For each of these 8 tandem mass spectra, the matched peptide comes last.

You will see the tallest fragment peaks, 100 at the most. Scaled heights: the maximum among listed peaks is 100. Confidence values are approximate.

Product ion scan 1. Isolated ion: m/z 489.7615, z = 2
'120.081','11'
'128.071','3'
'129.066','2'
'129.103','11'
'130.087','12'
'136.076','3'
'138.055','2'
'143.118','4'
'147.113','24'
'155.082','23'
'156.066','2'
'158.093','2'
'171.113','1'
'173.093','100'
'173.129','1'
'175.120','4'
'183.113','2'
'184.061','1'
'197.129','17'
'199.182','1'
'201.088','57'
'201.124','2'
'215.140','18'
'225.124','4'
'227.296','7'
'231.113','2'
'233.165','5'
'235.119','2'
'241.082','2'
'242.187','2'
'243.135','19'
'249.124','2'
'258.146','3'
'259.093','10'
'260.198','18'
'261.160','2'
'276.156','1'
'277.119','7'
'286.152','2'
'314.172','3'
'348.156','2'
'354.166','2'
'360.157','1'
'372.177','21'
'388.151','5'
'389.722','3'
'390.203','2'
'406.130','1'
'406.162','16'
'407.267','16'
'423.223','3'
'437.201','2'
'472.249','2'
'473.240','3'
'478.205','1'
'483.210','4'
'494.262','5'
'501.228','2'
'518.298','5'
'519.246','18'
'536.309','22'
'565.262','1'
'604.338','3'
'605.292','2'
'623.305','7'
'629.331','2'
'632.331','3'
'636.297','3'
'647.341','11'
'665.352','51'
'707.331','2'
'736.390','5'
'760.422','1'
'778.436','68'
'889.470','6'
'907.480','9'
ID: AEIEEFIK (very strong)
Chemical formula: C45H71N9O15
Theoretical neutral mass: 977.5070 Da
Mass error: +1.5 ppm
Annotation:
y1 +K 147.113
y2 +I 260.198
y3 +F 407.267
y4 +E 536.309
y5 +E 665.352
y6 +I 778.436
y6^2+ 389.722
y7 +E 907.480
b2 +AE 201.088
b3 +I 314.172
y1-H2O 129.103
y1-NH3 130.087
y2-H2O 242.187
y4-H2O 518.298
y5-H2O 647.341
y6-H2O 760.422
y7-H2O 889.470
a2 173.093
int EI-CO 215.140
int EI-H2O 225.124
int FI-CO 233.165
int EE-H2O 241.082
int EI 243.135
int EF-CO 249.124
int EE 259.093
int FI 261.160
int EF 277.119
int EIE-H2O 354.166
int EIE 372.177
int EEF-H2O 388.151
int EFI 390.203
int EEF 406.162
int IEEF 519.246
imm(F) 120.081

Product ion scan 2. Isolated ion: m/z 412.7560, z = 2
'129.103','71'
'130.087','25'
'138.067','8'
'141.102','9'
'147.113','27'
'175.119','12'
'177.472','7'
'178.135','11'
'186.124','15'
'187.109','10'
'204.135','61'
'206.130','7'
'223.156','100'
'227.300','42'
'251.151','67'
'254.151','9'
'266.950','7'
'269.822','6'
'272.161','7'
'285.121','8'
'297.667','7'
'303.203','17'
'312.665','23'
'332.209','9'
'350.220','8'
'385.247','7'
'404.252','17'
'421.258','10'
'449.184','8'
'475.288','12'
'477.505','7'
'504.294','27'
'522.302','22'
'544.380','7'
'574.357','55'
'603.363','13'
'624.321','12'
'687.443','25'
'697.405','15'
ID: HIVATVGK (strong)
Chemical formula: C37H65N11O10
Theoretical neutral mass: 823.4916 Da
Mass error: +7.1 ppm
Annotation:
y1 +K 147.113
y2 +G 204.135
y3 +V 303.203
y4 +T 404.252
y5 +A 475.288
y6 +V 574.357
y7 +I 687.443
b2 +HI 251.151
b3 +V 350.220
b4 +A 421.258
b5 +T 522.302
y1-H2O 129.103
y1-NH3 130.087
y2-H2O 186.124
y2-NH3 187.109
b3-H2O 332.209
b5-H2O 504.294
b6-H2O 603.363
a2 223.156
int VAT-H2O 254.151
int VAT 272.161
int IVAT 385.247

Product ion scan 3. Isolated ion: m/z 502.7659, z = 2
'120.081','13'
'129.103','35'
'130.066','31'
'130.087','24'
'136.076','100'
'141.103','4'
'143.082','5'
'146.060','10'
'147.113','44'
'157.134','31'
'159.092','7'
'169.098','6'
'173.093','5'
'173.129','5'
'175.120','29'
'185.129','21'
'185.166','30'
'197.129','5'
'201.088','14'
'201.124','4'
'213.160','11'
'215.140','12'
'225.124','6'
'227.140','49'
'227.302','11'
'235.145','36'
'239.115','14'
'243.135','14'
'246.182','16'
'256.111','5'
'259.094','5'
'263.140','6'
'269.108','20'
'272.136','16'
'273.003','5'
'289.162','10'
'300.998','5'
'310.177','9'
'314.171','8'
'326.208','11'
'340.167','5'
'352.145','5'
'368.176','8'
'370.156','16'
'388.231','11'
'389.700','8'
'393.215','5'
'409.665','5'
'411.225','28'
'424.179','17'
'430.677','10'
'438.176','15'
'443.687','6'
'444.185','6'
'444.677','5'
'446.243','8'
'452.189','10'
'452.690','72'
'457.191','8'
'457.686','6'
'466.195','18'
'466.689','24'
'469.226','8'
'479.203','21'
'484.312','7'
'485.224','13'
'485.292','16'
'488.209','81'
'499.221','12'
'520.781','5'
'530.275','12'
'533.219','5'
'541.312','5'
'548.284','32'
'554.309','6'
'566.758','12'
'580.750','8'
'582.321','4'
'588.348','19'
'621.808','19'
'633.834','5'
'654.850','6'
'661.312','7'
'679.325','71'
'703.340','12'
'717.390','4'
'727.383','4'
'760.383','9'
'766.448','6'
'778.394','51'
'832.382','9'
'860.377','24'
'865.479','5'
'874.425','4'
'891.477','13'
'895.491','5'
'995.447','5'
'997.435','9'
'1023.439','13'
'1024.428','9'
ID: [Acetyl]-ALVMHTYK (very strong)
Chemical formula: C46H73N11O12S
Theoretical neutral mass: 1003.5161 Da
Mass error: +1.2 ppm
Annotation:
y1 +K 147.113
y2 +Y 310.177
y3 +T 411.225
y4 +H 548.284
y5 +M 679.325
y5^2+ 340.167
y6 +V 778.394
y6^2+ 389.700
y7 +L 891.477
y7^2+ 446.243
b2 +[Acetyl]-AL 227.140
b3 +V 326.208
y1-H2O 129.103
y1-NH3 130.087
y3-H2O 393.215
y4-H2O 530.275
y5-H2O 661.312
y6-H2O 760.383
int MHT-H2O 352.145
int VMH 368.176
int MHT 370.156
int VMHT 469.226
int MHTY 533.219
imm(Y) 136.076

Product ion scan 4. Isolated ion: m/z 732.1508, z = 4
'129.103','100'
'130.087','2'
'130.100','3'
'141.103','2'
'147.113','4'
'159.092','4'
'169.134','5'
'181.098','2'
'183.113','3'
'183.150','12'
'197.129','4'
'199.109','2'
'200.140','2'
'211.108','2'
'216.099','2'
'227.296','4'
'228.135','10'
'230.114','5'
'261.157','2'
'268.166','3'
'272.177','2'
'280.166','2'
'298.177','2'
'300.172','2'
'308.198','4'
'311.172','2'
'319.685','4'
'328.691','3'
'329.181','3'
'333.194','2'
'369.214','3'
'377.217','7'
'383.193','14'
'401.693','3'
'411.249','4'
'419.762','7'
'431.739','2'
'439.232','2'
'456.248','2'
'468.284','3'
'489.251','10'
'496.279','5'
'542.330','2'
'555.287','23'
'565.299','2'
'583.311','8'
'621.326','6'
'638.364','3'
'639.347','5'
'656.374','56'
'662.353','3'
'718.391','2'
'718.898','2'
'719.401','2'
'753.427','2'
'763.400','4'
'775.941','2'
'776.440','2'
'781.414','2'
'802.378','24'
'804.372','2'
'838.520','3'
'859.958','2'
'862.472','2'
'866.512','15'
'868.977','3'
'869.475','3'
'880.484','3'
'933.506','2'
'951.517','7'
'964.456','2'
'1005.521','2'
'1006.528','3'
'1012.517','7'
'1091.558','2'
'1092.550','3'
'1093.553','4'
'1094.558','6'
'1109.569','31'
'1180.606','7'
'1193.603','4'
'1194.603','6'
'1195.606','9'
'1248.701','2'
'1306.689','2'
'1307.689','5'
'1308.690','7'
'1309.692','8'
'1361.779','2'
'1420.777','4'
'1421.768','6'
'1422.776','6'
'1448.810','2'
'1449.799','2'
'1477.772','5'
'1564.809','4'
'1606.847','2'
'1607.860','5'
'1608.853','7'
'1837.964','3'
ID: KIGAATNPIPVADISPTVAPPIPSEPMNK (very strong)
Chemical formula: C131H217N33O40S
Theoretical neutral mass: 2924.5681 Da
Mass error: +2.0 ppm
Annotation:
y1 +K 147.113
y2 +N 261.157
y4 +PM 489.251
y7 +PSE 802.378
y7^2+ 401.693
y9 +PI 1012.517
y10 +P 1109.569
y10^2+ 555.287
y11 +A 1180.606
y14 +PTV 1477.772
y15 +S 1564.809
b6 542.330
b7 +N 656.374
b7^2+ 328.691
b8 +P 753.427
b8^2+ 377.217
b9 +I 866.512
b13 1248.701
b14 +I 1361.779
b15 +S 1448.810
y1-H2O 129.103
y1-NH3 130.087
y10-H2O 1091.558
y10-NH3 1092.550
b3-H2O^2+ 141.103
b7-H2O 638.364
b7-NH3 639.347
b7-H2O^2+ 319.685
a9 838.520
int PVA 268.166
int ISP-H2O 280.166
int ISP 298.177
int PIP 308.198
int PTVA 369.214
int PVAD 383.193
int PVADI 496.279
int PVADIS 583.311
int PPIPSE 621.326
y10-NH3 13C 1093.553
y10-NH3 13C2 1094.558

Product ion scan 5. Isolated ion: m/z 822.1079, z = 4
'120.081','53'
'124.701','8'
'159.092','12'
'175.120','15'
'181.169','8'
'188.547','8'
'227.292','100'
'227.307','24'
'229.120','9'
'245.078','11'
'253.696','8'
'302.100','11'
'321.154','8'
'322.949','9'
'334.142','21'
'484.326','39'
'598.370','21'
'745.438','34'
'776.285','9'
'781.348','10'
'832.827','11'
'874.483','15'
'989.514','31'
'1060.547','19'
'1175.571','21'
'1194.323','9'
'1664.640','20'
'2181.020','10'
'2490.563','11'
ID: ESDETVC[Methylthio]RPDDEELFADIDADEFNPVLR (strong)
Chemical formula: C138H209N35O54S2
Theoretical neutral mass: 3284.4126 Da
Mass error: -3.1 ppm
Annotation:
y1 +R 175.120
y4 +PVL 484.326
y5 +N 598.370
y6 +F 745.438
y7 +E 874.483
y8 +D 989.514
y9 +A 1060.547
y10 +D 1175.571
b13^2+ 776.285
b14 +L 1664.640
b14^2+ 832.827
int DI 229.120
int DE 245.078
int DAD 302.100
int FAD 334.142
imm(F) 120.081

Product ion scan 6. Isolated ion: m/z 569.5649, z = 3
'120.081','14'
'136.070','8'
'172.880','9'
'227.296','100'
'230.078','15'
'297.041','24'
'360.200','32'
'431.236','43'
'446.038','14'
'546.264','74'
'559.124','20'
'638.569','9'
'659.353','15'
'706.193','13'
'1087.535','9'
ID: M[Oxidation]C[Methylthio]C[Methylthio]LFINDLDAGAGR (very strong)
Chemical formula: C68H111N19O22S5
Theoretical neutral mass: 1705.6755 Da
Mass error: -1.5 ppm
Annotation:
y4 360.200
y5 +A 431.236
y6 +D 546.264
y7 +L 659.353
b2 +M[Oxidation]C[Methylthio] 297.041
b3 +C[Methylthio] 446.038
b4 +L 559.124
b5 +F 706.193
int ND 230.078
imm(F) 120.081

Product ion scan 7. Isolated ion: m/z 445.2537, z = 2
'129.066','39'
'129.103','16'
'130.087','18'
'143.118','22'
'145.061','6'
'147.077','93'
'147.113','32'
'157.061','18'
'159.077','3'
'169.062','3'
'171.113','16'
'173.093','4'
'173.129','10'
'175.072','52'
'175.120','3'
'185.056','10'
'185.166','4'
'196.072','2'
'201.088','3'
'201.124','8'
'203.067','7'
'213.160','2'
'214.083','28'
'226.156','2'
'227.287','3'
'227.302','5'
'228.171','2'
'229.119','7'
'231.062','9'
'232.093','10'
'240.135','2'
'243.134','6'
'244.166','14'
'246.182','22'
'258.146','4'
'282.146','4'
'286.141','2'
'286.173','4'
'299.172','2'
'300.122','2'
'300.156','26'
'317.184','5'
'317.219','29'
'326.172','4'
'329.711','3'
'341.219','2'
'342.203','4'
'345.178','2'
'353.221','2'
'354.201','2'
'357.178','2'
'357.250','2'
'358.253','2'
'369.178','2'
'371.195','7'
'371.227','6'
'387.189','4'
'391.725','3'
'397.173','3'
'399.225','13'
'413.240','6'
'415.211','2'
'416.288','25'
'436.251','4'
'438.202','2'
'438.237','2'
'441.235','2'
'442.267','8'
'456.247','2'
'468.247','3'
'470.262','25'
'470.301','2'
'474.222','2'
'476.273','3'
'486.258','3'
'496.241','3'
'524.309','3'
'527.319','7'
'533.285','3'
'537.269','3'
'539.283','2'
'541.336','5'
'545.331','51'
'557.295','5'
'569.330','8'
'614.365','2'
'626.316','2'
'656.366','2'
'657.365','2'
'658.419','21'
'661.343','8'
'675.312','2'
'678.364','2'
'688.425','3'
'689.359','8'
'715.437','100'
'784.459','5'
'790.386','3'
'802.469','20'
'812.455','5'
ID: SSGLEVAVK (very strong)
Chemical formula: C38H68N10O14
Theoretical neutral mass: 888.4916 Da
Mass error: +1.3 ppm
Annotation:
y1 +K 147.113
y2 +V 246.182
y3 +A 317.219
y4 +V 416.288
y5 +E 545.331
y6 +L 658.419
y6^2+ 329.711
y7 +G 715.437
y8 +S 802.469
b2 +SS 175.072
b3 +G 232.093
b4 +L 345.178
b5 +E 474.222
y1-H2O 129.103
y1-NH3 130.087
y2-H2O 228.171
y5-H2O 527.319
y8-H2O 784.459
b2-H2O 157.061
b3-H2O 214.083
b7-H2O 626.316
a2 147.077
a4 317.184
precursor-H2O^2+ 436.251
int GL-CO 143.118
int SG 145.061
int GL 171.113
int EV-CO 201.124
int EV 229.119
int SGL-H2O 240.135
int LE 243.134
int SGL 258.146
int GLE-H2O 282.146
int GLE 300.156
int LEV 342.203
int SGLE 387.189
int GLEV 399.225
int LEVA 413.240

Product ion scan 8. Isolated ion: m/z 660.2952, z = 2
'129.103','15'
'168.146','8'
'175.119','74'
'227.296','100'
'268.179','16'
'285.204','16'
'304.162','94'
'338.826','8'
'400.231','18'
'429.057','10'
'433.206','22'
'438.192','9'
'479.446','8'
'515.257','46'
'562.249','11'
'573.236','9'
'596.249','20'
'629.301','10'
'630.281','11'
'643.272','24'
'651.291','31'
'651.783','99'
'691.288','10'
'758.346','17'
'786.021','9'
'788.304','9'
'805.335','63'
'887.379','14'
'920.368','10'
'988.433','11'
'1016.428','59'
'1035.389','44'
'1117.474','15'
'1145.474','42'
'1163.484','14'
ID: KRDDNEEEER (very strong)
Chemical formula: C50H82N18O24
Theoretical neutral mass: 1318.5749 Da
Mass error: +0.7 ppm
Annotation:
y1 +R 175.119
y2 +E 304.162
y3 +E 433.206
y4 +E 562.249
y5 +E 691.288
y6 +N 805.335
y7 +D 920.368
y8 +D 1035.389
y9^2+ +R 596.249
b2 +KR 285.204
b3 +D 400.231
b4 +D 515.257
b5 +N 629.301
b6 +E 758.346
b7 +E 887.379
b8 +E 1016.428
b9 +E 1145.474
b9^2+ 573.236
y6-NH3 788.304
b2-NH3 268.179
a8 988.433
a9 1117.474
precursor-H2O^2+ 651.291
precursor-NH3^2+ 651.783

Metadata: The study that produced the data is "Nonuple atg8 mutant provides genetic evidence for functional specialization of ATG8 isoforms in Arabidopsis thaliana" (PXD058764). The material is from Arabidopsis thaliana. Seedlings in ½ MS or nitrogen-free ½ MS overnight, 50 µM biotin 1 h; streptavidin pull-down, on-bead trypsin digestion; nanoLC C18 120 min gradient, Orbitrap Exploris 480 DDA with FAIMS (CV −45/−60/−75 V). Conditions of this sample: strain: Col-0; material: seedlings, 7-day-old; extract: streptavidin pull-down of biotinylated proteins, on-bead trypsin digest. The proteins had been digested by trypsin. Which instrument and fragmentation? Orbitrap Exploris 480 and HCD.